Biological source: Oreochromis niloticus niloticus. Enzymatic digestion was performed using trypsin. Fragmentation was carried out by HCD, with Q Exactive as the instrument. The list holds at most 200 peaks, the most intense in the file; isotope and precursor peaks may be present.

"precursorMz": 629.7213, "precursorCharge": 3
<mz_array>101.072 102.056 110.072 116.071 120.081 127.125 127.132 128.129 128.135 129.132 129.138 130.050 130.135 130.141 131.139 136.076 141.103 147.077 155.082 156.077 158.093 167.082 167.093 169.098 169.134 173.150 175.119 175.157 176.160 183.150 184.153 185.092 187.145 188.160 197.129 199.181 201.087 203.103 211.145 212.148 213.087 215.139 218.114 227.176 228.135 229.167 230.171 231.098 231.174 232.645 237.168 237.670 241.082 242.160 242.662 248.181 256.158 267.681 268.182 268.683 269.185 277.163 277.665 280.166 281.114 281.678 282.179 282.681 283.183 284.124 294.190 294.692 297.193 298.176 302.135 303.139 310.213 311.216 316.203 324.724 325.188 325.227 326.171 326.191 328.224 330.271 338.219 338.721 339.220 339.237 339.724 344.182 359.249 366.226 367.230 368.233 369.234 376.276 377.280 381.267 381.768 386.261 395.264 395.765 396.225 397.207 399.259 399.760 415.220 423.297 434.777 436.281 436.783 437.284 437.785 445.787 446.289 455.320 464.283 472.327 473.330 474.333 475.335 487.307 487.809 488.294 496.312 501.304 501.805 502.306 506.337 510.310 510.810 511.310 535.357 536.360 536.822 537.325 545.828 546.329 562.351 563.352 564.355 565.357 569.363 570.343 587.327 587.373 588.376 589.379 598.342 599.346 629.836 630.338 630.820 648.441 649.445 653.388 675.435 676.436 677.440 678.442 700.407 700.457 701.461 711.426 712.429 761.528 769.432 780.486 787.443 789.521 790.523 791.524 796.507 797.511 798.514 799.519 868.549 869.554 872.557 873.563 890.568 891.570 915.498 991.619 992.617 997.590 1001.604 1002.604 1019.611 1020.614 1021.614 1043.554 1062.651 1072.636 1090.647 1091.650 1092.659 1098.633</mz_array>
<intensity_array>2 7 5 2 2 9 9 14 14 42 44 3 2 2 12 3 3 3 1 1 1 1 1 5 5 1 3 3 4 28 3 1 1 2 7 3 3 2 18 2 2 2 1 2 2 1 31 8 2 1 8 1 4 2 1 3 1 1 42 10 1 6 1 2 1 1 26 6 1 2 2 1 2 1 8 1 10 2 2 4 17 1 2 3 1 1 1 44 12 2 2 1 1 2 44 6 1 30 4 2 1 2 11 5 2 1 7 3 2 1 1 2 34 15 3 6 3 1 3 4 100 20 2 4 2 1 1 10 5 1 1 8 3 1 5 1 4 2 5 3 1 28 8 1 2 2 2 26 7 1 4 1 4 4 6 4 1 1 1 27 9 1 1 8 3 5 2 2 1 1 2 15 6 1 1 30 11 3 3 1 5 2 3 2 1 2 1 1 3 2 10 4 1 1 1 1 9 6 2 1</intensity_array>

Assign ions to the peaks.
y2 = 473.330, b4^2 = 338.721, b1 = 367.230, tag reporter = 129.138, tag reporter = 129.132, b6-H2O^2 = 436.783, intact tag = 230.171, y5 = 797.511, y1 = 376.276, b3 = 563.352, int. PL-CO = 183.150, b4 = 676.436, b3^2 = 282.179, y3 = 587.373, y2 iso1 = 474.333, int. PL = 211.145, int. PLN = 325.188, b5 = 789.521, b6-H2O^2 iso1 = 437.284, tag reporter = 128.135, tag reporter = 128.129, b4^2 iso1 = 339.220, tag reporter = 131.139, y5 iso1 = 798.514, b5^2 = 395.264, int. PVL = 310.213, b7-H2O^2 = 501.304, b7 = 1019.611, tag reporter = 127.132, tag reporter = 127.125, b8 = 1090.647, b4 iso1 = 677.440, b3 iso1 = 564.355, int. TE = 231.098, b7^2 = 510.310, int. TEA = 302.135, y4 = 700.457, y2^2 = 237.168, int. PV = 197.129, y3 iso1 = 588.376, y5^2 = 399.259, immonium E = 102.056, b1 iso1 = 368.233, b3^2 iso1 = 282.681, b6^2 = 445.787, b5 iso1 = 790.523, b8 iso1 = 1091.650, immonium H = 110.072, b8^2 = 545.828, int. PV-CO = 169.134, b6-H2O = 872.557, b5^2 iso1 = 395.765, a3 = 535.357, int. AP = 169.098, b7-H2O^2 iso1 = 501.805, b7 iso1 = 1020.614, b8-H2O^2 = 536.822, a4 = 648.441, y1 iso1 = 377.280, int. PL-CO iso1 = 184.153, b7^2 iso1 = 510.810, b6-H2O^2 iso2 = 437.785, y6 = 868.549, b2 = 464.283, int. AP-CO = 141.103, b7-H2O = 1001.604, int. LL-CO = 199.181, b6^2 iso1 = 446.289, y5^2 iso1 = 399.760, b6 = 890.568, int. PLN iso1 = 326.191, y5 iso2 = 799.519, b8^2 iso1 = 546.329, int. EA = 201.087, y4 iso1 = 701.461, int. LT = 215.139, y3-NH3 = 570.343, y3-H2O = 569.363, int. TE-H2O = 213.087, y2 iso2 = 475.335, tag reporter = 130.135, b6-H2O iso1 = 873.563, b4^2 iso2 = 339.724, int. LN = 228.135, tag reporter = 130.141, int. LTE-H2O = 326.171, b8-H2O^2 iso1 = 537.325, intact tag iso1 = 231.174, int. LTEA = 415.220, int. TE-CO = 203.103, int. TEA-H2O = 284.124, int. PL iso1 = 212.148, y3^2 = 294.190, int. PVL iso1 = 311.216, a5 = 761.528, int. LL = 227.176, int. APLN = 396.225, b7-H2O iso1 = 1002.604, b5-H2O^2 = 386.261, a1 = 339.237, b6 iso1 = 891.570, a7 = 991.619, b8 iso2 = 1092.659, b7 iso2 = 1021.614, b7^2 iso2 = 511.310, b2^2 = 232.645, int. LLT = 328.224, y6^2 = 434.777, y6 iso1 = 869.554, int. LT-CO = 187.145, int. TEA iso1 = 303.139, y7 = 997.590, b4 iso2 = 678.442, y5-NH3 = 780.486, int. LTE = 344.182, y2^2 iso1 = 237.670, b3 iso2 = 565.357, int. PVLL = 423.297, b7-H2O^2 iso2 = 502.306, b5 iso2 = 791.524, y8 = 1098.633, a4 iso1 = 649.445, int. PVLLTE = 653.388, b3^2 iso2 = 283.183, a3 iso1 = 536.360, y2-H2O = 455.320, a7 iso1 = 992.617, a8 = 1062.651, b1 iso2 = 369.234, y1-NH3 = 359.249, y3 iso2 = 589.379, b8-H2O = 1072.636, y3^2 iso1 = 294.692

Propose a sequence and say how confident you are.
1. (+229.16)-HPVLLTEAPLNPK(+229.16) (prob. 99%)

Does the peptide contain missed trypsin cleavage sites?
No.

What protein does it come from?
Actin, cytoplasmic 1 (LOC100694183, A0A669E6K1), residues 101 to 113; number of other genes with the same peptide: 8.

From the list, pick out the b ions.
b1, b2, b3, b4, b5, b6, b7 and b8.